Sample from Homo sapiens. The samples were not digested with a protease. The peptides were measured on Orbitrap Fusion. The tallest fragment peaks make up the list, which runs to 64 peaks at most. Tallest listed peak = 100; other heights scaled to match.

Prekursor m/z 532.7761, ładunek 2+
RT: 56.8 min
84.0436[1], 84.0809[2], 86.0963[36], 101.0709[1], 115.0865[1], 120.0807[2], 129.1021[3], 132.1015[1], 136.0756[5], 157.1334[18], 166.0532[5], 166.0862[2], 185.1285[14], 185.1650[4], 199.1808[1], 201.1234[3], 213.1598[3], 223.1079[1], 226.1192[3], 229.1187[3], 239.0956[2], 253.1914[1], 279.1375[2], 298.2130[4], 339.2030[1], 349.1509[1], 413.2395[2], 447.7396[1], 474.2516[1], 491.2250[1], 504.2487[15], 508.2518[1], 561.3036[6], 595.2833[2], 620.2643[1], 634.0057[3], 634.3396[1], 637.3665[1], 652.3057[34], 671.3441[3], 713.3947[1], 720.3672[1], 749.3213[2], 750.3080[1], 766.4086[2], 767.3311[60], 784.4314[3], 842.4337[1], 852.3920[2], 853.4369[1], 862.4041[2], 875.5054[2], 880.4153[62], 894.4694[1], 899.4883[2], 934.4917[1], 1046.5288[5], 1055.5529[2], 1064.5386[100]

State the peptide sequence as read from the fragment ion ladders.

The precursor m/z of 532.7761 at charge 2+ translates to a neutral mass of 1063.538 Da.

Reading from the C-terminal end, the y series starts at water plus a proton (19.018):
y1 166.0862: +147.0684 = F
y2 223.1079: +57.0217 = G
y4 508.2518: +285.1439 = tentatively E + R, or V + W, order unknown
y5 595.2833: +87.0315 = S
y6 652.3057: +57.0224 = G
y7 767.3311: +115.0254 = D
y8 880.4153: +113.0842 = L/I
Spacing between the final y ion and MH+: 184.13 = tentatively A + L/I, order unknown

b ions read from the N-terminal end; the starting point is a proton (1.007):
b2 185.1285: +184.1212 = tentatively A + L/I, order unknown
b3 298.2130: +113.0845 = L/I
b4 413.2395: +115.0265 = D
b? 713.3947: +300.1552 = a stretch that the mass alone does not identify
b? 842.4337: +129.0390 = E
Subtract the last b ion from the whole peptide (MH+, less water): 204.10 = tentatively F + G, order unknown

The complement of y 508.2518 lies 156.09 from b 713.3947: R

What the steps support is [184.1212 Da]LDGSREGF; they leave the rest open. Any L could be I.

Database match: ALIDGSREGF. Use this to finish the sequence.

AL weighs 184.121, for the gap of 184.1212.
Whole peptide: calculated 1063.530 Da, measured 1063.538.

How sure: 0.99
Peak assignments:
ion	m/z
E-H2O immonium	84.0436
L/I immonium	86.0963
F immonium	120.0807
a(2)	157.1334
y(1)	166.0862
b(2)	185.1285
int. ID-CO	201.1234
y(2)	223.1079
int. ID	229.1187
b(3)	298.2130
b(4)	413.2395
y(4)-NH3	491.2250
y(4)	508.2518
y(5)	595.2833
y(6)	652.3057
b(7)	713.3947
y(7)-H2O	749.3213
y(7)-NH3	750.3080
y(7)	767.3311
b(8)	842.4337
y(8)-H2O	862.4041
y(8)	880.4153
precursor	1064.5386